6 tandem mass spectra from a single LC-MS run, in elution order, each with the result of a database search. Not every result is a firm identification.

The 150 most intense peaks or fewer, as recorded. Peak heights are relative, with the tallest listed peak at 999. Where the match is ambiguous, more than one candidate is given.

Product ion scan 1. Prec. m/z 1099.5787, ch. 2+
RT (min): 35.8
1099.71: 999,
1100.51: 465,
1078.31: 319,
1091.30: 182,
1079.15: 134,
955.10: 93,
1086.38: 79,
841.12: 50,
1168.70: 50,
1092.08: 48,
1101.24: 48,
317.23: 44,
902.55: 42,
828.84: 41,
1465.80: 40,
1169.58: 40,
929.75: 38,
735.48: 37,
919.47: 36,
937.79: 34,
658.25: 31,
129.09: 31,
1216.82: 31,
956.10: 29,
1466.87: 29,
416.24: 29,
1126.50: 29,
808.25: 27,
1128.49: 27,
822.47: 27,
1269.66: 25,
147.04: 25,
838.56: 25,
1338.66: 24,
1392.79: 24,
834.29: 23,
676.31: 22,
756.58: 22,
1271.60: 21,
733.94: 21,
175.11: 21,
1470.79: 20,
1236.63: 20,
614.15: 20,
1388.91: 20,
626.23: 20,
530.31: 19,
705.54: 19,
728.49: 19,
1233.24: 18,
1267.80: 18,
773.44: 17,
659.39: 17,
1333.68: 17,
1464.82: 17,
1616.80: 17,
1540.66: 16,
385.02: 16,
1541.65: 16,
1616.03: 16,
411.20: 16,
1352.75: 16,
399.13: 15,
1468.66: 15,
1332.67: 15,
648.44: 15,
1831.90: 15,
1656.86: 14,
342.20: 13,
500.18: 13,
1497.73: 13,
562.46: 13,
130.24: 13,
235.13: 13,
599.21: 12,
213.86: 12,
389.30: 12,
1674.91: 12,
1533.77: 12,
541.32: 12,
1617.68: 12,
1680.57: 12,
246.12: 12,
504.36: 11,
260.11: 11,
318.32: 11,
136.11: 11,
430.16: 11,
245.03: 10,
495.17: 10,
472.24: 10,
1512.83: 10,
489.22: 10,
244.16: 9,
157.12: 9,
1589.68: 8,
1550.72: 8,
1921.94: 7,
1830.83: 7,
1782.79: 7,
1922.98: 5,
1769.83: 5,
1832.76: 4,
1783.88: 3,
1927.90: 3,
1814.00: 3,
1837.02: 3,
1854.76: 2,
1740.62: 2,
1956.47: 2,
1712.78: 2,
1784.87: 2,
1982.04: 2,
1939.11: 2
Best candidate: (+43.01)-VASKLADLRGQNEDQNVGIK
Conf.: 0.85
PTMs: carbamylation on the N-terminus
Formula: C91H156N30O33
Calculated monoisotopic mass: 2197.1451 Da
Precursor error: -1.0 ppm
Explained intensity: 11%
Bond coverage: 10 of 19
Peak identities: 129.09: y1-18 | 147.04: y1 | 260.11: y2 | 317.23: y3 | 399.13: y4-17 | 411.20: b4-18 | 416.24: y4 | 530.31: y5 | 658.25: y6 | 659.39: y6 M+1 | 728.49: b7 | 773.44: y7 | 828.84: y15(2+) | 902.55: y8 | 1126.50: y10-18 | 1470.79: y13 | 1540.66: b14 | 1541.65: b14 M+1 | 1656.86: y15 | 1782.79: b16 | 1783.88: b16 M+1 | 1921.94: b18-17 | 1922.98: b18-17 M+1

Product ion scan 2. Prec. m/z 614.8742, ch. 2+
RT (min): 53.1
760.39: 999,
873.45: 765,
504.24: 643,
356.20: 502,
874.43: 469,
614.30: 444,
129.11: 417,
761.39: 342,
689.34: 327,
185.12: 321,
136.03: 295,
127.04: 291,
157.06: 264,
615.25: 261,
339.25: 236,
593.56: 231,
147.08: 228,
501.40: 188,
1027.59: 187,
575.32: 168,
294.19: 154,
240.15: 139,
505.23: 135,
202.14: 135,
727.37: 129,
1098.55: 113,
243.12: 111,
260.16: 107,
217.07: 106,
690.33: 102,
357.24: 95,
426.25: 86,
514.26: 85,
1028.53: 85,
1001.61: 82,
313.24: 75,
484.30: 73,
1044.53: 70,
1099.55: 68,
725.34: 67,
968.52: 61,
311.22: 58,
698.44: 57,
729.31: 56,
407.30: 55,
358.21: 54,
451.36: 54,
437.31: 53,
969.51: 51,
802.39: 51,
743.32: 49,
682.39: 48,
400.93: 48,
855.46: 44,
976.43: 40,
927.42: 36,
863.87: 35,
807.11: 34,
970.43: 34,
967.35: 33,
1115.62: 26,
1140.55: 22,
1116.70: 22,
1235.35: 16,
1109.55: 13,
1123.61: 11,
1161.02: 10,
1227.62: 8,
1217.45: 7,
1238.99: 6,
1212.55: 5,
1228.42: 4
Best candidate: LAK(+43.01)LANAPFIK
Conf.: 0.90
PTMs: carbamylation on K3
Formula: C58H97N15O14
Calculated monoisotopic mass: 1227.7339 Da
Precursor error: -0.1 ppm
Explained intensity: 67%
Bond coverage: 10 of 10
Peak identities: 129.11: y1-18 | 147.08: y1 | 157.06: a2 | 185.12: b2 | 243.12: y2-17 | 260.16: y2 | 339.25: b3-17 | 356.20: b3 | 357.24: b3 M+1 | 407.30: y3 | 437.31: y8(2+) | 451.36: b4-18 | 504.24: y4 | 505.23: y4 M+1 | 575.32: y5 | 689.34: y6 | 690.33: y6 M+1 | 725.34: b7 | 743.32: y7-17 | 760.39: y7 | 761.39: y7 M+1 | 855.46: y8-18 | 873.45: y8 | 874.43: y8 M+1 | 969.51: b9 | 970.43: b9 M+1 | 1027.59: y9-17 | 1028.53: y9-17 M+1 | 1044.53: y9 | 1098.55: y10-17 | 1099.55: y10-17 M+1 | 1115.62: y10 | 1116.70: y10 M+1

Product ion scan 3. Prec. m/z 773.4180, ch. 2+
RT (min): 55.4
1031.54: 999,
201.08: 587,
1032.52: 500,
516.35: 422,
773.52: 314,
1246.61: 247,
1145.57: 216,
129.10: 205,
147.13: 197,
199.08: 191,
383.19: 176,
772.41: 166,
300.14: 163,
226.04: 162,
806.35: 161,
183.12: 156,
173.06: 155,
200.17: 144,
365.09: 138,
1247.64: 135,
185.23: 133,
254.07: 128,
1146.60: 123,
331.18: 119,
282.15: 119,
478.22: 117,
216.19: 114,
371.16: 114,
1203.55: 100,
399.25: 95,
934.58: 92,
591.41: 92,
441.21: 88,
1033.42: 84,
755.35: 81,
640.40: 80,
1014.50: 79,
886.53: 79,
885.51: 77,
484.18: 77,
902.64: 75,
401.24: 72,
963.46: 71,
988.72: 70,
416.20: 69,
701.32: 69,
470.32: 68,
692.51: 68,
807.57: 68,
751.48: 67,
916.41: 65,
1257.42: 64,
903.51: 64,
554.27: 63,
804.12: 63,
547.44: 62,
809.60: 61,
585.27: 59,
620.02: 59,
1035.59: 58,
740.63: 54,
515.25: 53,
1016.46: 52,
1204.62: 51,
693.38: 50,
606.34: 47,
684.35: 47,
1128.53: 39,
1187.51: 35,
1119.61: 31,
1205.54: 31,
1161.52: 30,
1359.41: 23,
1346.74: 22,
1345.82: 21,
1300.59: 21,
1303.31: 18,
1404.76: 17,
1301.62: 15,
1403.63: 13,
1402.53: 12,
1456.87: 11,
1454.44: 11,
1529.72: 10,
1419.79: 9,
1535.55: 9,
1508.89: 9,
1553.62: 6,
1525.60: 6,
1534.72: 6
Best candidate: Q(+0.98)AVTNPQNTLFAIK
Conf.: 0.99
PTMs: deamidation on Q1
Formula: C69H112N18O22
Calculated monoisotopic mass: 1544.8199 Da
Precursor error: +1.0 ppm
Explained intensity: 57%
Bond coverage: 11 of 13
Peak identities: 129.10: y1-18 | 147.13: y1 | 173.06: a2 | 183.12: b2-18 | 201.08: b2 | 282.15: b3-18 | 300.14: b3 | 331.18: y3 | 383.19: b4-18 | 401.24: b4 | 478.22: y4 | 515.25: b5 | 516.35: y9(2+) | 591.41: y5 | 692.51: y6 | 806.35: y7 | 916.41: y8-18 | 934.58: y8 | 1014.50: y9-17 | 1031.54: y9 | 1032.52: y9 M+1 | 1128.53: y10-17 | 1145.57: y10 | 1146.60: y10 M+1 | 1187.51: a11 | 1246.61: y11 | 1247.64: y11 M+1 | 1345.82: y12 | 1346.74: y12 M+1

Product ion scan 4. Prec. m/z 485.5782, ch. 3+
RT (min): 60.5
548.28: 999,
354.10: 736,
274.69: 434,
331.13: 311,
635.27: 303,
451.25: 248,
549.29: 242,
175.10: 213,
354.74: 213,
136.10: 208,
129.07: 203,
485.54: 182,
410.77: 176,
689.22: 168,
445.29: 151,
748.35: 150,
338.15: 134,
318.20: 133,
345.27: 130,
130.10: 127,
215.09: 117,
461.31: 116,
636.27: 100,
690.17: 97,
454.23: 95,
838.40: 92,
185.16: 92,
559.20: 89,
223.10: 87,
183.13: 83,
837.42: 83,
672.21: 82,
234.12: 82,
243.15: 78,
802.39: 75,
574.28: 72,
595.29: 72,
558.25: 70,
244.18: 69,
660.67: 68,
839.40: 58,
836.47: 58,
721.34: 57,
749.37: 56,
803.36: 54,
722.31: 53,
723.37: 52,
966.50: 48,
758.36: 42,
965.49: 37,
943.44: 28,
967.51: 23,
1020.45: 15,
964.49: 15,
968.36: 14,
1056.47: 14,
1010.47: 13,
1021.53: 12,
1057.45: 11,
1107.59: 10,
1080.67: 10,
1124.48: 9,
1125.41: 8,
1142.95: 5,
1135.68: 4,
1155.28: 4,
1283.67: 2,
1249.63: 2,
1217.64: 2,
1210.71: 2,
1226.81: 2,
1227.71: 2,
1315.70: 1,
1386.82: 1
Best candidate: (+43.01)-MRNFDLSPLYR
Conf.: 0.90
PTMs: carbamylation on the N-terminus
Formula: C64H99N19O18S
Calculated monoisotopic mass: 1453.7136 Da
Precursor error: -0.6 ppm
Explained intensity: 69%
Bond coverage: 8 of 10
Peak identities: 136.10: imm(Y) | 175.10: y1 | 223.10: b3(2+) | 274.69: y4(2+) | 318.20: y5(2+) | 331.13: b2 | 338.15: y2 | 345.27: b5-18(2+) | 354.10: b5(2+) | 410.77: b6(2+) | 445.29: b7-18(2+) or b3 | 451.25: y3 | 454.23: b7(2+) | 548.28: y4 | 549.29: y4 M+1 | 559.20: b9(2+) | 574.28: b4-18 | 635.27: y5 | 636.27: y5 M+1 | 689.22: b5-18 | 690.17: b5-18 M+1 | 748.35: y6 | 749.37: y6 M+1 | 802.39: b6-18 | 1010.47: y8

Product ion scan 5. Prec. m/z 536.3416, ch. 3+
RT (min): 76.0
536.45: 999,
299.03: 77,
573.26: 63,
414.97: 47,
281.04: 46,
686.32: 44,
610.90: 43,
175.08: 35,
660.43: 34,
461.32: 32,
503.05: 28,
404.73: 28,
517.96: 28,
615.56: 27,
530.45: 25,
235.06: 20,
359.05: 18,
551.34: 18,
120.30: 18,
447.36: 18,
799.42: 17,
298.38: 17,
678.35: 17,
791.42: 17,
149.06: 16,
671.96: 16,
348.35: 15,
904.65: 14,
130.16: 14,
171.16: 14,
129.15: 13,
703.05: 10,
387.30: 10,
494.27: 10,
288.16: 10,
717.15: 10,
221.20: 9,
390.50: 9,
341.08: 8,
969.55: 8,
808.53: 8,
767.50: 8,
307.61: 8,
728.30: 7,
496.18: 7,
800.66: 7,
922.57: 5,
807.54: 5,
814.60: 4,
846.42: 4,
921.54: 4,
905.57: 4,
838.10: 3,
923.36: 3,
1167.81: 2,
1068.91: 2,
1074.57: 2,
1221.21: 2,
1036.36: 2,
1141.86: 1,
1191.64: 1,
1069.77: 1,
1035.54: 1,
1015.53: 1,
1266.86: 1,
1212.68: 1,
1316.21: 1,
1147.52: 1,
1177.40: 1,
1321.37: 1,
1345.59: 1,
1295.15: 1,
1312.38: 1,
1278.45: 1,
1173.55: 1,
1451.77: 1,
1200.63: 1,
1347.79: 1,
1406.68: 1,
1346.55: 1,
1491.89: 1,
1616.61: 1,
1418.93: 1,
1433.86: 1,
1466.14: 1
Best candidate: (+27.99)-RRVVVGLLLGEVIR
Conf.: 0.70
Peak identities: 171.16: b2(2+) | 175.08: y1 | 288.16: y2 | 341.08: b2 | 348.35: b6(2+) | 387.30: y3 | 404.73: b7(2+) | 461.32: b8(2+) | 517.96: b9(2+) | 530.45: prec-18(3+) | 573.26: y5 | 610.90: b11(2+) | 660.43: b12(2+) | 678.35: b6-17 | 686.32: y6 | 703.05: y13-18(2+) | 717.15: b13(2+) | 791.42: b7-17 | 799.42: y7 | 808.53: b7 | 921.54: b8 | 969.55: y9 | 1068.91: y10 | 1069.77: y10 M+1 | 1074.57: b10-17 | 1167.81: y11

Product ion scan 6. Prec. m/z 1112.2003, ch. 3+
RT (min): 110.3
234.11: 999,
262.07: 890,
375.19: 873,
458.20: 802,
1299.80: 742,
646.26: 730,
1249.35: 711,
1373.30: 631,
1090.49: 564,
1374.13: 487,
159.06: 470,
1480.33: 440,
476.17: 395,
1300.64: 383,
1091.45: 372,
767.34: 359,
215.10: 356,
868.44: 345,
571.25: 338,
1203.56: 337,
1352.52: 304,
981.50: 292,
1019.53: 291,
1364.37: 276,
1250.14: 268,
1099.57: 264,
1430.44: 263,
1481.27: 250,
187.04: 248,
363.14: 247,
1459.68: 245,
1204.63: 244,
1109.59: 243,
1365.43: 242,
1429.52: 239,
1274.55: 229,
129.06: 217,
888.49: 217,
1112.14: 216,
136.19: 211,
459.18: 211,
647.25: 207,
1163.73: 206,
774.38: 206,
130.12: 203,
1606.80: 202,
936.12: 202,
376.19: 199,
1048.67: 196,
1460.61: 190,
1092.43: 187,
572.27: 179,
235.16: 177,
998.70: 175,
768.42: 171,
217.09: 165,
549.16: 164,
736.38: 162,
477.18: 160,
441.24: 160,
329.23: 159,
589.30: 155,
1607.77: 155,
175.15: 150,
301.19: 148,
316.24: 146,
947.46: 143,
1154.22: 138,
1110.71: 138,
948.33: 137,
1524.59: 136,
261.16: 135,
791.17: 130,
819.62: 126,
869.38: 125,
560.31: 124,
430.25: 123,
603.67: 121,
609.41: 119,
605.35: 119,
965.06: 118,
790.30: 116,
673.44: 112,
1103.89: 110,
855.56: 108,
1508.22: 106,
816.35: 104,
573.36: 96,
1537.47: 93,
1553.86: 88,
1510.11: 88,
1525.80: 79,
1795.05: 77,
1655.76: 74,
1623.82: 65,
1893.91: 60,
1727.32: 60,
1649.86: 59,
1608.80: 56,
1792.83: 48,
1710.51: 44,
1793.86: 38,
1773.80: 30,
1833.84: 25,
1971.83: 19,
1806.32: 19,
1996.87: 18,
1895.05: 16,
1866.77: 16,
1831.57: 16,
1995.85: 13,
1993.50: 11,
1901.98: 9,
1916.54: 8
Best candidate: NFITLFTGNETSDTWFNAAIAMNKPWSEK with an M+1 precursor
Conf.: 0.85
PTMs: none
Formula: C152H221N37O46S
Calculated monoisotopic mass: 3332.5812 Da
Explained intensity: 57%
Bond coverage: 22 of 28
Peak identities: 129.06: y1-18 | 159.06: imm(W) | 234.11: a2 | 262.07: b2 | 363.14: y3 | 375.19: b3 | 376.19: b3 M+1 | 458.20: b4-18 | 476.17: b4 | 477.18: b4 M+1 | 549.16: y4 | 571.25: b5-18 | 589.30: b5 | 646.26: y5 | 647.25: y5 M+1 | 673.44: y12(2+) | 736.38: b6 | 774.38: y6 | 855.56: b15-18(2+) | 888.49: y7 | 947.46: y16(2+) | 1019.53: y8 | 1048.67: y18(2+) | 1090.49: y9 | 1091.45: y9 M+1 | 1163.73: y20(2+) | 1203.56: y10 | 1204.63: y10 M+1 | 1249.35: y22(2+) | 1274.55: y11 | 1299.80: y23(2+) | 1373.30: y24(2+) | 1429.52: y25(2+) | 1459.68: y13 | 1460.61: y13 M+1 | 1480.33: y26(2+) | 1524.59: b14-17 | 1606.80: y14 | 1607.77: y14 M+1 | 1792.83: y15 | 1793.86: y15 M+1 | 1893.91: y16 | 1895.05: y16 M+1 | 1971.83: b17-17

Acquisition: Proteins were subjected to digestion with trypsin. The fragmentation method was HCD, and the measurements were made on Orbitrap Fusion. Low-resolution MS/MS; allow 0.5 m/z on fragment masses.